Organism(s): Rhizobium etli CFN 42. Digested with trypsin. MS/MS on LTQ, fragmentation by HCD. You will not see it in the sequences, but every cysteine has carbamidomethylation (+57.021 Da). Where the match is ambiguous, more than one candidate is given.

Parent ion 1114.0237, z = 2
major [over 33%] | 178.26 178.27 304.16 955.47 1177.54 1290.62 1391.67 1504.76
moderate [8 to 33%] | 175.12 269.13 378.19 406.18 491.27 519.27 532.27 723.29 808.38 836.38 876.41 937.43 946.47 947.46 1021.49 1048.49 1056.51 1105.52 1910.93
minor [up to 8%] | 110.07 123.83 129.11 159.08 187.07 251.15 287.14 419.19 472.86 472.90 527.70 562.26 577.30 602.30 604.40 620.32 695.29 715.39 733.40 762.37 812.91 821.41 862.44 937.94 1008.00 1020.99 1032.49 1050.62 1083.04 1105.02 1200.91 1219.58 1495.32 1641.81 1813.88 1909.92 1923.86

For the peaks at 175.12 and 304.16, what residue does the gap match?
Spacing 129.04 -> glutamate (E), residue mass 129.04.

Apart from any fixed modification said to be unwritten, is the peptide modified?
Modifications to report: none.

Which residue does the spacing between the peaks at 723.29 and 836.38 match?
Here the gap is 113.09, a match for leucine or isoleucine (L/I) with its residue mass of 113.08.

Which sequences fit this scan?
#1 DAMPGGGHLTIETANTELDER (0.99)

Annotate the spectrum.
110.07 [imm H] | 159.08 [a2] | 175.12 [y1] | 187.07 [b2] | 251.15 [int(HL)] | 269.13 [int(PGGG)] | 287.14 [y2-NH3] | 304.16 [y2] | 406.18 [int(PGGGH)] | 419.19 [y3] | 519.27 [int(PGGGHL)] | 532.27 [y4] | 695.29 [a8] | 723.29 [b8] | 762.37 [y6] | 808.38 [a9] | 821.41 [y14++] | 836.38 [b9] | 876.41 [y7] | 937.43 [b10] | 946.47 [y18-H2O++] | 955.47 [y18++] | 1020.99 [y19++] | 1032.49 [b11-H2O] | 1048.49 [y9] | 1056.51 [y20++] | 1105.02 [precursor-H2O++] | 1105.52 [precursor-NH3++] | 1177.54 [y10] | 1290.62 [y11] | 1391.67 [y12] | 1504.76 [y13] | 1641.81 [y14] | 1909.92 [y18] | 1923.86 [b19]

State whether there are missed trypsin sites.
Missed sites: 0.

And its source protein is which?
histidine kinase (RHE_CH01536, Q2K9Z7), residues 294 to 314.

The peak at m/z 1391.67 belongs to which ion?
The ion y12 accounts for m/z 1391.67: the last 12 residues (TIETANTELDER), charge 1+.